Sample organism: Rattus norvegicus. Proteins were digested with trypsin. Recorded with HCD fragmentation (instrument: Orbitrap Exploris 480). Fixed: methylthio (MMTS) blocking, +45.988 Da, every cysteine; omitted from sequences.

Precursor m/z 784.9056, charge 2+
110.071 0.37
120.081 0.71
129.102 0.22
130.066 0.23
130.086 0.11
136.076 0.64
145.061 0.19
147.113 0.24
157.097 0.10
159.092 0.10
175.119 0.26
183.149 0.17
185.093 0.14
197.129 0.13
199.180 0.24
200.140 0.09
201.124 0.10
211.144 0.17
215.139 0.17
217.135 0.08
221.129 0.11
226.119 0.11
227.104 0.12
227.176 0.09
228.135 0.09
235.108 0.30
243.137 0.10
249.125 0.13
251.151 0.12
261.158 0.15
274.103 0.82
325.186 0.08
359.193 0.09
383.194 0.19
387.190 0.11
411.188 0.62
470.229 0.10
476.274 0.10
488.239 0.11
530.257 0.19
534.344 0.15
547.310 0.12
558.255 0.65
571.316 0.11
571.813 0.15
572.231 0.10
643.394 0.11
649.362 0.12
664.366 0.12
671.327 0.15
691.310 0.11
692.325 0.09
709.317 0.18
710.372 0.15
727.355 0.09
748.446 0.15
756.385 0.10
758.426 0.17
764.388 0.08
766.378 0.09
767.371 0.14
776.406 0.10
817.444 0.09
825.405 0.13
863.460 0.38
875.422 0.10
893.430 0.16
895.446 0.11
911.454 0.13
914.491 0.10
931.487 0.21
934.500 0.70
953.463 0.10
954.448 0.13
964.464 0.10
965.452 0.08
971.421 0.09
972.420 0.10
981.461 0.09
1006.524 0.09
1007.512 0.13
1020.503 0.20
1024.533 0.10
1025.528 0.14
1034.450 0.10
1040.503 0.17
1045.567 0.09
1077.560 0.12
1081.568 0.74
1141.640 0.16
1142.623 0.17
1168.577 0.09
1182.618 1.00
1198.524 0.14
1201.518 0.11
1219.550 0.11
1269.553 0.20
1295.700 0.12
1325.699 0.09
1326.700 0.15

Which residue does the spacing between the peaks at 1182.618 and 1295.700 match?
The distance between the peaks is 113.082, which fits the residue mass of leucine or isoleucine (L/I), 113.084.

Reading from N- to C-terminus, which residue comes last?
Arginine, written R.

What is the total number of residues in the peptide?
Length: 14 residues.

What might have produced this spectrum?
SGEITFADVDVIFR (confidence 0.99)

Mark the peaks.
1182.618 is y10 | 274.103 is b3 | 1081.568 is y9 | 120.081 is imm(F) | 934.500 is y8 | 863.460 is y7 | 175.119 is y1 | 145.061 is b2 | 534.344 is y4 | 1295.700 is y11 | 649.362 is y5 | 488.239 is b5 | 387.190 is b4 | 470.229 is b5-18 | 359.193 is a4